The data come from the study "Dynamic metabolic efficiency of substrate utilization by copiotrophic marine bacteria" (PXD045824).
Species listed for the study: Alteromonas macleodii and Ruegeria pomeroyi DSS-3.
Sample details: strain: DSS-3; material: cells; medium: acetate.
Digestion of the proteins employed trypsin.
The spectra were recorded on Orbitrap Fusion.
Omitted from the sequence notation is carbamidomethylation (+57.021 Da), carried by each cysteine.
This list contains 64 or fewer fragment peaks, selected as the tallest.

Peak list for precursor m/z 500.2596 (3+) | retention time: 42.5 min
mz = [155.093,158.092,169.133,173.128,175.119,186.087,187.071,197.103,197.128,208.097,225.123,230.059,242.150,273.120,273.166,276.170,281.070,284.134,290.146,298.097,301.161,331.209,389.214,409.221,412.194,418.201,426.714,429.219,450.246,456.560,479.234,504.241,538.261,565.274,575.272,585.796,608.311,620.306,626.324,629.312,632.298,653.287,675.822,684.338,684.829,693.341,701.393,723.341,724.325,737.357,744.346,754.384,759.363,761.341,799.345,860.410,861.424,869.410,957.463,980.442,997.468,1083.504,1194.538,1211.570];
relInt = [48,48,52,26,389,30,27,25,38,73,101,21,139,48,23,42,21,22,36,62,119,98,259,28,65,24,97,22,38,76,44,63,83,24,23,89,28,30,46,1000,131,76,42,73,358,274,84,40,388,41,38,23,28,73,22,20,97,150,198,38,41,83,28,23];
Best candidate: LQSGRPVEGADVDR (very strong, 99%)
Mods: none
Formula: C61H103N21O23
Monoisotopic mass: 1497.7536 Da
Precursor mass error: +2.3 ppm
Protein match: PhoH-like protein (SPOA0006, Q5LLK3)
Residues: 80-93
Organism: Ruegeria pomeroyi
Fragment matches: y1-17 (158.092); internal PV-28 (169.133); y1 (175.119); internal EG (187.071); internal PV (197.128); b2-17 (225.123); b2 (242.150); y2-17 (273.120); y2 (290.146); internal SGR (301.161); y3 (389.214); internal QSGR (429.219); y9^2+ (479.234); y4 (504.241); y5 (575.272); y11^2+ (585.796); y12-18^2+ (620.306); y12^2+ (629.312); y6 (632.298); y13-18^2+ (684.338); y13-17^2+ (684.829); y13^2+ (693.341); y7 (761.341); y8 (860.410); y9 (957.463)
Apparently also in the isolation window: FKADEAYR, 2+, precursor 500.25. Ions: b2 (276.170); y3 (409.221); y4 (538.261); y5 (653.287); y6 (724.325)